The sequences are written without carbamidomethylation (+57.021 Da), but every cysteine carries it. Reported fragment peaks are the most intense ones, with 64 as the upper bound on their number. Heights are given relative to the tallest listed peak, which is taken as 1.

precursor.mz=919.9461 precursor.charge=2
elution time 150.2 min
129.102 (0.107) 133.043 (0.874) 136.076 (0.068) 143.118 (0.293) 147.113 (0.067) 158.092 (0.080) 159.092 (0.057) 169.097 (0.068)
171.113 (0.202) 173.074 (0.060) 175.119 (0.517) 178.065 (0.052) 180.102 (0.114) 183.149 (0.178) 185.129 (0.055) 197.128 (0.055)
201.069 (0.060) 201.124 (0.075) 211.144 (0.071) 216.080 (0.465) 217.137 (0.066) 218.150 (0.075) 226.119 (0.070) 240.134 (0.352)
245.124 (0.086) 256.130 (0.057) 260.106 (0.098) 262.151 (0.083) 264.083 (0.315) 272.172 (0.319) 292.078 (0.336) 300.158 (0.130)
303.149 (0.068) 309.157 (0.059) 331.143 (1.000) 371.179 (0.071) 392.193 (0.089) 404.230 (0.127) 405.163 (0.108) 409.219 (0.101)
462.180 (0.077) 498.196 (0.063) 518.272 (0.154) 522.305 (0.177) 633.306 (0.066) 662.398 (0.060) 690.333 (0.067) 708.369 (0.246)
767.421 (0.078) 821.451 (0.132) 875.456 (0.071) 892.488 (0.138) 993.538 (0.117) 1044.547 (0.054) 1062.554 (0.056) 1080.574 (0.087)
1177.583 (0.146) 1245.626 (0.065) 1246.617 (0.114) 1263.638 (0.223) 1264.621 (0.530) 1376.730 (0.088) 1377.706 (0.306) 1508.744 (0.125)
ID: AVCMISN[Ammonia-loss]STAIGEIFSR, probability 0.75
Assignments:
129.102 (0.107)[?] 133.043 (0.874)[Imm-C(cam)] 136.076 (0.068)[?] 143.118 (0.293)[a2] 147.113 (0.067)[?] 158.092 (0.080)[y1-NH3] 159.092 (0.057)[?] 169.097 (0.068)[?]
171.113 (0.202)[b2] 173.074 (0.060)[?] 175.119 (0.517)[y1] 178.065 (0.052)[?] 180.102 (0.114)[?] 183.149 (0.178)[?] 185.129 (0.055)[AI internal] 197.128 (0.055)[?]
201.069 (0.060)[?] 201.124 (0.075)[IS internal] 211.144 (0.071)[?] 216.080 (0.465)[?] 217.137 (0.066)[?] 218.150 (0.075)[?] 226.119 (0.070)[?] 240.134 (0.352)[?]
245.124 (0.086)[y2-NH3] 256.130 (0.057)[?] 260.106 (0.098)[VC internal] 262.151 (0.083)[y2] 264.083 (0.315)[CM-CO internal] 272.172 (0.319)[?] 292.078 (0.336)[CM internal] 300.158 (0.130)[?]
303.149 (0.068)[a3] 309.157 (0.059)[?] 331.143 (1.000)[b3] 371.179 (0.071)[?] 392.193 (0.089)[y3-NH3] 404.230 (0.127)[?] 405.163 (0.108)[CMI internal] 409.219 (0.101)[y3]
462.180 (0.077)[b4] 498.196 (0.063)[?] 518.272 (0.154)[?] 522.305 (0.177)[y4] 633.306 (0.066)[?] 662.398 (0.060)[?] 690.333 (0.067)[?] 708.369 (0.246)[y6]
767.421 (0.078)[?] 821.451 (0.132)[y7] 875.456 (0.071)[y8-NH3] 892.488 (0.138)[y8] 993.538 (0.117)[y9] 1044.547 (0.054)[?] 1062.554 (0.056)[y10-H2O] 1080.574 (0.087)[y10]
1177.583 (0.146)[y11] 1245.626 (0.065)[?] 1246.617 (0.114)[y12-H2O] 1263.638 (0.223)[?] 1264.621 (0.530)[y12] 1376.730 (0.088)[?] 1377.706 (0.306)[y13] 1508.744 (0.125)[y14]

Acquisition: The specimen is from Chlamydomonas reinhardtii. Recorded for this sample: strain: M32; genotype: wild type; material: isolated cilia. The peptides result from digestion with trypsin. Instrument and fragmentation method: Q Exactive HF, HCD.